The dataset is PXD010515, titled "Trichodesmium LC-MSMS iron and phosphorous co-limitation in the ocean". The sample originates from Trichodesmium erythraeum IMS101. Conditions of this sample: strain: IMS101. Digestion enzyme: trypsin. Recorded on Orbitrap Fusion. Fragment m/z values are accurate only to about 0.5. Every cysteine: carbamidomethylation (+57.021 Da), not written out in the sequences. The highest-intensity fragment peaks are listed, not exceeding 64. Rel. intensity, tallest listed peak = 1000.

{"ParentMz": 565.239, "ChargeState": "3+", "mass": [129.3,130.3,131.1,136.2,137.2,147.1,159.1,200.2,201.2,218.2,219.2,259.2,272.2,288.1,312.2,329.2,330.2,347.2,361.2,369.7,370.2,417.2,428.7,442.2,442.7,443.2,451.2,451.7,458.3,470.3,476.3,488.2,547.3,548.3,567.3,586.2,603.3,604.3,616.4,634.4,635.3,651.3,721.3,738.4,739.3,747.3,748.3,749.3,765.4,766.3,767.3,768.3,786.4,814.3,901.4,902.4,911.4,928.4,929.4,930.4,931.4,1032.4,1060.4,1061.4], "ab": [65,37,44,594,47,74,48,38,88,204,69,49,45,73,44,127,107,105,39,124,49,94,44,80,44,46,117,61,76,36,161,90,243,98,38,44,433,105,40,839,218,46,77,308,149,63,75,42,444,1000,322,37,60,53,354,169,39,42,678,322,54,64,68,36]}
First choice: DTDRDYYMSAEEAK
Confidence in the match: high
Lower-ranked matches: -
Modifications: none
Elemental formula: C70H104N18O29S
Matched intensity: 73%
Cleavages seen: 10 of 13
Species: Trichodesmium erythraeum
Stretches of unproven order: D1-R4
Assignments:
Imm-Y	136.2
y1	147.1
y2-H2O	200.2
y2-NH3	201.2
y2	218.2
y3-H2O	329.2
y3	347.2
y4-H2O	458.3
b4-H2O	470.3
y4	476.3
b4	488.2
y5	547.3
y5 M+1	548.3
b5-NH3	586.2
b5	603.3
b5 M+1	604.3
y6-H2O	616.4
y6	634.4
y6 M+1	635.3
a6 or b12²⁺	738.4
y7-H2O	747.3
y7	765.4
b6	766.3
b6 M+1	767.3
y8	928.4
b7	929.4
b7 M+1	930.4
b8	1060.4
b8 M+1	1061.4